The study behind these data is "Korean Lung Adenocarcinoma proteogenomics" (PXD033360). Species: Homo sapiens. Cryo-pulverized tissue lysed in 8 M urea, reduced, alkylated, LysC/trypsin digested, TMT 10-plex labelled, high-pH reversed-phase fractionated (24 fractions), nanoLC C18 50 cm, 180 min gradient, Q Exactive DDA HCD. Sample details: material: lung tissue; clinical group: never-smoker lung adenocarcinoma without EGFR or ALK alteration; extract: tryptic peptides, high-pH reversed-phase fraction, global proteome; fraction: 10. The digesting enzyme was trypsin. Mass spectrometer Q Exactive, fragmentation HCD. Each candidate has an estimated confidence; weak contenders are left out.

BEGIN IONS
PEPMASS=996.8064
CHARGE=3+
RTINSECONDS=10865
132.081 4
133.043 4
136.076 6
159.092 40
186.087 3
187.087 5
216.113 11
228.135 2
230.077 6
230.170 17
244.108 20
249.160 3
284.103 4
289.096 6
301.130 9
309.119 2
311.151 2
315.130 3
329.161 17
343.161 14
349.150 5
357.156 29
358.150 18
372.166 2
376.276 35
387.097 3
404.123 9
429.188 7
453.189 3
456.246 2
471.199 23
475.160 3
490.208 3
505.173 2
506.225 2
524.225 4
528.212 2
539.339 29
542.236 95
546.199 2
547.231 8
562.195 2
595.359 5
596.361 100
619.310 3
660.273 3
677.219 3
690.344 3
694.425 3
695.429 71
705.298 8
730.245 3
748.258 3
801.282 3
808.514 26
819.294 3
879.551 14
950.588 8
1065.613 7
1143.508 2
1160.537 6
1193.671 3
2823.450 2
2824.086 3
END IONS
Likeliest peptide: (+42.01)-AGWNAYIDNLMADGTC(+57.02)QDAAIVGYK(+229.16) (99%)
Chemical formula: C128[13C]4H199N32[15N]O42S2
Monoisotopic mass: 2987.3996 Da
Bonds covered: 14 of 24
From protein: Profilin-1 (PFN1, P07737)
Protein's organism: Homo sapiens
Observed mass: 2987.397 Da
Peak assignments:
133.04	C(cam) immonium
136.08	Y immonium
159.09	W immonium
186.09	int. NA
216.11	int. GW-CO
228.14	int. NL
230.08	int. DN
230.17	intact tag
244.11	int. GW
289.10	int. C(+57.02)Q
301.13	int. WN
315.13	int. QDA
329.16	a3
343.16	int. IDN
349.15	int. NAY
357.16	b3
358.15	int. GWN
372.17	int. WNA
376.28	y1
404.12	int. C(+57.02)QD
429.19	int. GWNA
453.19	b4-H2O
456.25	int. IDNL
471.20	b4
475.16	int. C(+57.02)QDA
505.17	int. TC(+57.02)QD
506.23	int. YIDN
524.23	b5-H2O
539.34	y2
542.24	b5
596.36	y3
695.43	y4
705.30	b6
808.51	y5
879.55	y6
950.59	y7
1065.61	y8
1143.51	b10-NH3
1160.54	b10
1193.67	y9